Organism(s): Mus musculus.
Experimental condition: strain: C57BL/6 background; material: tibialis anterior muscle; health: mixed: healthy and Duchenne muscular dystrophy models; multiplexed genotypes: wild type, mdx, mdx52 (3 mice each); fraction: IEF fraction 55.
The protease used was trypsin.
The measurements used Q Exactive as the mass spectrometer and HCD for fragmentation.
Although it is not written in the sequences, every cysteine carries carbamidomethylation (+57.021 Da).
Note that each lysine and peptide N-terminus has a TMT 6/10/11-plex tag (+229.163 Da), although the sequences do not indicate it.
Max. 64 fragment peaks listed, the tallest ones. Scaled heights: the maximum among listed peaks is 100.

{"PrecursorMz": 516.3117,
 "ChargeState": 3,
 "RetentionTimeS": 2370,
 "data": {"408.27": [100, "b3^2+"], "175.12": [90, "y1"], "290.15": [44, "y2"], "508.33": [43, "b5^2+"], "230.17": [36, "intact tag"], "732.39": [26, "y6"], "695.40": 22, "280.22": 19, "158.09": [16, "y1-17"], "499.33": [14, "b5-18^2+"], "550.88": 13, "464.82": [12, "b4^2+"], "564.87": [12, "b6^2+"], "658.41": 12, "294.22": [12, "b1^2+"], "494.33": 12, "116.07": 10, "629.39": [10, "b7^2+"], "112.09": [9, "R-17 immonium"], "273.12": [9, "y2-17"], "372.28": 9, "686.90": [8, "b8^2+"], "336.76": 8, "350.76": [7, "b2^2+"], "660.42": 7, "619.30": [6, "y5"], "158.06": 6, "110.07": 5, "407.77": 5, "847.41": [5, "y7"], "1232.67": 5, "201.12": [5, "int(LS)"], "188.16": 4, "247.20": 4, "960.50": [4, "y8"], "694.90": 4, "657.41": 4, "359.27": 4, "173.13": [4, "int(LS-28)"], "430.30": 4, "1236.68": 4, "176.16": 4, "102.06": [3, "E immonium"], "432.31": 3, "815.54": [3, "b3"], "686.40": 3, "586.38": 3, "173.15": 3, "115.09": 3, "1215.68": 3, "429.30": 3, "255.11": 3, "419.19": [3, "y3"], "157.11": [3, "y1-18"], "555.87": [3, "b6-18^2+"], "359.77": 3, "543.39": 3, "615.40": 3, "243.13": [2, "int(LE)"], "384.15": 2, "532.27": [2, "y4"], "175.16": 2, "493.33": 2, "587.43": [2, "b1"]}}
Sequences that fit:
* KLDLSLEDR [confident]
Formula: C62[13C]8H121N15[15N]2O21; Calculated monoisotopic mass: 1545.9132 Da; Precursor mass error: +0.0 ppm; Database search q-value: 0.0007; Residues whose order the peaks leave open: none